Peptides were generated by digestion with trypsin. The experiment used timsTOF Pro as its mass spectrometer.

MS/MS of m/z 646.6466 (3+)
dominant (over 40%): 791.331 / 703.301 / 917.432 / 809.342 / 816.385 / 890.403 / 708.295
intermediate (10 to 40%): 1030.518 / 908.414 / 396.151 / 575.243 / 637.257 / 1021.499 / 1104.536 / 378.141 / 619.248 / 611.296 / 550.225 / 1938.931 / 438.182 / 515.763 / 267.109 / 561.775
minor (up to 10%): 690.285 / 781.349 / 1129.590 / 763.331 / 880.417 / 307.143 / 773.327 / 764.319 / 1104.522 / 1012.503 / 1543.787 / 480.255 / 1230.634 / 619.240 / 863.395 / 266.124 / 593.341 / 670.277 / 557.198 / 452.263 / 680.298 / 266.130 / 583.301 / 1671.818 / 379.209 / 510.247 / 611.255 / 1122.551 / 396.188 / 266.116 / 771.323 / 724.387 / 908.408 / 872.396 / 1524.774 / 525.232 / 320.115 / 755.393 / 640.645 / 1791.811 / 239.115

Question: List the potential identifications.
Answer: HEEPGSATVLTLGAHMC(cam)K
Reliability: 99%

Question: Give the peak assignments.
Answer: y2 (307.143), y3 (438.182), y4 (575.243), y6 (703.301), y7 (816.385), y8 (917.432), y9 (1030.518), y9++ (515.763), y10 (1129.590), y11 (1230.634), y16 (1671.818), b2 (267.109), b3 (396.151), b5 (550.225), b6 (637.257), b7 (708.295), b8 (809.342), b9 (908.408), b10 (1021.499), b11 (1122.551), b11++ (561.775), b17 (1791.811), y9-H2O (1012.503), y15-H2O (1524.774), b3-H2O (378.141), b6-H2O (619.248), b7-H2O (690.285), b8-H2O (791.331), b9-H2O (890.403), b11-H2O (1104.536), a2 (239.115), a7 (680.298), a8 (781.349), a9 (880.417), precursor-H2O+++ (640.645), int. GAH (266.124), int. LGAH (379.209)

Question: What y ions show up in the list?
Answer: y2, y3, y4, y6, y7, y8, y9, y10, y11 and y16.

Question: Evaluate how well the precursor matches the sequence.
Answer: Compared with the calculated m/z (646.6451), the error amounts to +2.3 ppm.